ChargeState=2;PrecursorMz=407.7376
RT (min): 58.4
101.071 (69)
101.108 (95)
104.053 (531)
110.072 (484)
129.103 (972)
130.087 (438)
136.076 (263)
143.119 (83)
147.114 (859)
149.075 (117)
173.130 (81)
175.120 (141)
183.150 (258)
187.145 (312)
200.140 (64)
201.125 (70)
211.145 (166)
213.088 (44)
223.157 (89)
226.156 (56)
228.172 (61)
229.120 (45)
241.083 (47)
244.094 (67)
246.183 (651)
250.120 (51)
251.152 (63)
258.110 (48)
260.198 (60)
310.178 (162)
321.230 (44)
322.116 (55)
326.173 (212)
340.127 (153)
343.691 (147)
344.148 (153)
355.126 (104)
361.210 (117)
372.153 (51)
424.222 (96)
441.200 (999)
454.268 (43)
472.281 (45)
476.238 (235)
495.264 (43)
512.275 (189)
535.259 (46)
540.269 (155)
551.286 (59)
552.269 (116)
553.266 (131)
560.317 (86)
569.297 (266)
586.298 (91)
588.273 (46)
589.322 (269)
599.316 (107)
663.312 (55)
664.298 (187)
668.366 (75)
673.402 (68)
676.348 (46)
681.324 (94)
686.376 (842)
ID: KPLDDVK (99%)
Modifications: none
Chemical formula: C36H63N9O12
Calculated monoisotopic mass: 813.4596 Da
Error: +1.3 ppm
Intensity explained: 58%
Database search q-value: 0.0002
Neutral mass: 813.461 Da
Residues the ladder does not order: none
Fragment ions: 101.108 a1+, 129.103 y1-H2O+, 130.087 y1-NH3+, 147.114 y1+, 226.156 b2+, 228.172 y2-H2O+, 246.183 y2+, 321.230 b3-H2O+, 326.173 b6-NH3++, 343.691 y6++, 344.148 int. LDD, 361.210 y3+, 441.200 int. PLDD, 454.268 b4+, 476.238 y4+, 540.269 int. PLDDV, 551.286 b5-H2O+, 552.269 b5-NH3+, 569.297 b5+, 589.322 y5+, 668.366 b6+, 686.376 y6+

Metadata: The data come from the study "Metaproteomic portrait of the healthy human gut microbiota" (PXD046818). The sample: organism: human gut metagenome; material: feces; clinical group: healthy. The proteins had been digested by trypsin. Instrument: orbitrap (fragmentation by HCD).